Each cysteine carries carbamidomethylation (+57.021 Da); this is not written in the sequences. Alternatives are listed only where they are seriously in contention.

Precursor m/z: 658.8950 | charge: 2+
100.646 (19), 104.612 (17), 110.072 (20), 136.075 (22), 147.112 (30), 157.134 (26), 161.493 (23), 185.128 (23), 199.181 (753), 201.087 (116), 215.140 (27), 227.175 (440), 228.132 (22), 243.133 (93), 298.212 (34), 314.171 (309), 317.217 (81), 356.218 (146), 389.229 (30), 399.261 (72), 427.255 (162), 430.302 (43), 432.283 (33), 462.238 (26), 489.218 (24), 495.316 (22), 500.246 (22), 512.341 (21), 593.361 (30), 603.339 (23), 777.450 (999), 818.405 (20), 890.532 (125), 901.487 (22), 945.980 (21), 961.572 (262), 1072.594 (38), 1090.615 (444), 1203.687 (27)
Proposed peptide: ILEALPSYLGLK
How sure: confident
Other candidates: n/a
Modifications: none
Molecular formula: C63H105N13O17
Precursor mass error: +0.2 ppm
Intensity explained: 92%
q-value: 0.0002
Protein match: homoisocitrate dehydrogenase (BJF96_g1131, A0A2J8D203)
Taxon: Verticillium dahliae
Observed mass: 1315.775 Da
Order taken from the database: P6-S7, G10-L11
Peaks accounted for: 136.08 is Imm-Y | 147.11 is y1 | 157.13 is int(AL-CO) | 185.13 is int(AL) | 199.18 is a2 | 201.09 is int(EA) | 215.14 is int(LE-CO) | 227.18 is b2 | 243.13 is int(LE) | 314.17 is int(LEA) | 317.22 is y3 | 356.22 is b3 | 389.23 is y7^2+ | 399.26 is a4 | 427.26 is b4 | 430.30 is y4 | 593.36 is y5 | 777.45 is y7 | 890.53 is y8 | 961.57 is y9 | 1072.59 is y10-H2O | 1090.62 is y10 | 1203.69 is y11

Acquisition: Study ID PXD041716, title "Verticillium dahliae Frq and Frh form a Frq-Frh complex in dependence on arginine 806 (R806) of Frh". Origin (species): Verticillium dahliae JR2. The sample: strain: JR2; material: mycelium; medium: simulated xylem medium; time: 2 days; extract: GFP pull-down eluate. The protein sample was treated with trypsin for digestion. MS used: Q Exactive HF. The software merged each recognised isotope cluster into one peak at charge 1.